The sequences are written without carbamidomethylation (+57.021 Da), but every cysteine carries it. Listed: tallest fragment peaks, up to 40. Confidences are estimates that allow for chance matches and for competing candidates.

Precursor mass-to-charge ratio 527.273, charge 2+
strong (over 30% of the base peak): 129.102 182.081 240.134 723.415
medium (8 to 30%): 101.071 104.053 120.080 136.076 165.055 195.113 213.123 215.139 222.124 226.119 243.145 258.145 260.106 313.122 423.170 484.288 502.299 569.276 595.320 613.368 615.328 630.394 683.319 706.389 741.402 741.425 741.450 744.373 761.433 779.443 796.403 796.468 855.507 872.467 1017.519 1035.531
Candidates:
* KEINKQMY, probability 0.99
Formula: C46H76N12O14S
Share of listed intensity explained: 42%
Cleavages seen: 6 of 7
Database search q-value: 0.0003
Source protein: Pre-rRNA-processing protein pro-1 (pro-1, Q22006)
Neutral mass: 1052.531 Da
Peak annotations: 101.07: imm. Q, 104.05: imm. M, 136.08: imm. Y, 182.08: y1, 240.13: b2-H2O, 258.15: b2, 313.12: y2, 423.17: y3-H2O, 484.29: internal-INKQ, 569.28: y4, 613.37: b5, 683.32: y5, 723.42: b6-H2O, 741.43: b6, 796.40: y6, 872.47: b7

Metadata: Source organism: Caenorhabditis elegans. Sample conditions: strain: syp-4::ha(ie29); gfp::cosa-1(meIs8); genotype: HA-tagged SYP-4, GFP-tagged COSA-1; material: meiotic nuclei from germline; time: young adult (48 hours after L1); medium: peptone-enriched nematode growth medium with E. coli OP50; treatment: bait: anti-HA antibody (SYP-4::HA); extract: anti-HA immunoprecipitation, in-gel digestion. Digestion protease: chymotrypsin.